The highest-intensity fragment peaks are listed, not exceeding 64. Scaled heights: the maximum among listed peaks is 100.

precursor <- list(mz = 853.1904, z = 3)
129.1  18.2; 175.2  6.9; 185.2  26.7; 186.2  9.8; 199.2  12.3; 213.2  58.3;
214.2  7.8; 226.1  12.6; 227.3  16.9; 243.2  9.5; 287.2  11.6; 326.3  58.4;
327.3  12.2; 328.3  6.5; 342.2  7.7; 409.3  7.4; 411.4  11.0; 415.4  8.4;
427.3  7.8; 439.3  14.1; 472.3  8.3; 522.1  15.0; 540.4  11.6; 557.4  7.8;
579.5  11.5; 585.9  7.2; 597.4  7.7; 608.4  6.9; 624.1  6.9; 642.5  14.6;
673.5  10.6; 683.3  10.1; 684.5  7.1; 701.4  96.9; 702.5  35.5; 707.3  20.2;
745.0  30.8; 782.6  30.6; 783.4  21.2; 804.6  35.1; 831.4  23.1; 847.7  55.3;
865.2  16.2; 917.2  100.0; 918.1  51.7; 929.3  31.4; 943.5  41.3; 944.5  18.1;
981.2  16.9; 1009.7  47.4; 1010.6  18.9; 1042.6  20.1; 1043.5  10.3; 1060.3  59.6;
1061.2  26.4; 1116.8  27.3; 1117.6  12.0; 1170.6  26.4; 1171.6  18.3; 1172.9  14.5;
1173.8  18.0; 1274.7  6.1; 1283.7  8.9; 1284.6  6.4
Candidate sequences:
  VLLLTGKPKPAGVLGAVNKPLSATGR, probability 99%
Modifications: none
Molecular formula: C116H205N33O31
Theoretical neutral mass: 2556.5479 Da
Precursor mass error: +0.6 ppm
Explained intensity: 69%
Source protein: Sister chromatid cohesion protein PDS5 homolog A (PDS5A, Q29RF7)
Position in protein: 1128-1153
Protein's organism: Homo sapiens
Precursor neutral mass: 2556.549 Da
Fragment assignments: 175.2 y1; 185.2 a2; 213.2 b2; 326.3 b3; 411.4 a4; 415.4 y8 2+; 439.3 b4; 472.3 y9 2+; 540.4 b5; 557.4 y11 2+; 585.9 y12 2+; 597.4 b6; 642.5 y13 2+; 673.5 y21 3+; 701.4 y7; 702.5 y7 isotope; 707.3 y22 3+; 745.0 y23 3+; 782.6 y24 3+; 804.6 y17 2+; 865.2 b18 2+; 917.2 y19 2+; 929.3 b19 2+; 943.5 y9; 944.5 y9 isotope; 981.2 y20 2+; 1009.7 y21 2+; 1042.6 y10; 1043.5 y10 isotope; 1060.3 y22 2+; 1116.8 y23 2+; 1170.6 y12; 1171.6 y12 isotope; 1274.7 b13; 1283.7 y13; 1284.6 y13 isotope

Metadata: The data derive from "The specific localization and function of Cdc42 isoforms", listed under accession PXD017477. In terms of species, the sample is from Homo sapiens. Recorded for this sample: strain: HEK; material: cell lysate; extract: GFP-Trap immunoprecipitation, on-bead trypsin/LysC digest; time: 2 days after transfection. Protease: trypsin. Fragmentation by HCD; spectra measured on Orbitrap Fusion. Fragment masses are of low resolution, good to about 0.5 m/z.